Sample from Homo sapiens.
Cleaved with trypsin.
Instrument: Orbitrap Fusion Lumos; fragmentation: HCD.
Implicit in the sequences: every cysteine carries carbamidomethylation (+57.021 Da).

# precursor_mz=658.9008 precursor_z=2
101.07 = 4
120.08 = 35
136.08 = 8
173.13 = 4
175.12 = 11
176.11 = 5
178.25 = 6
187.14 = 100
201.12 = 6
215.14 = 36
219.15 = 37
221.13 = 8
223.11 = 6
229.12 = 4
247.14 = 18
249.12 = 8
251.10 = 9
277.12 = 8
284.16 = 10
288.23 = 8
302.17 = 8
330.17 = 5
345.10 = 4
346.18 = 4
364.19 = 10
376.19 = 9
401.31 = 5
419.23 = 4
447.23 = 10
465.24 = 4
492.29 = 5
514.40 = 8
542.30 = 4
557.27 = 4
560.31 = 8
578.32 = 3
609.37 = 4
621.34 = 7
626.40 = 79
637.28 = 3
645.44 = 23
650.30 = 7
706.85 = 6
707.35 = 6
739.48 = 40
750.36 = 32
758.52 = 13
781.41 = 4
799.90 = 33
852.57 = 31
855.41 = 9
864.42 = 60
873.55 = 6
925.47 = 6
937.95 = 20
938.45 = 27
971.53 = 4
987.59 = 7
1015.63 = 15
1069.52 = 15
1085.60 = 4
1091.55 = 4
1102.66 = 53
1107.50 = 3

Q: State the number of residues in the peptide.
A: Peptide length = 11 residues.

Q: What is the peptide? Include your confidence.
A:
1) TLSYLLPLLQR [firm]

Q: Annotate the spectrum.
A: a2 = 187.14, y5 = 626.40, y9 = 1102.66, y6 = 739.48, b2 = 215.14, y7 = 852.57, y8 = 1015.63, y1 = 175.12, b3-H2O = 284.16, b4-H2O = 447.23, LSY internal = 364.19, SY internal = 251.10, Imm-Y = 136.08, b5-H2O = 560.31, b3 = 302.17, LS internal = 201.12, SY-CO internal = 223.11, LS-CO internal = 173.13, b4 = 465.24, LSY-H2O internal = 346.18, Imm-Q = 101.07, y5-NH3 = 609.37, b5 = 578.32

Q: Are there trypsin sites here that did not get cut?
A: No.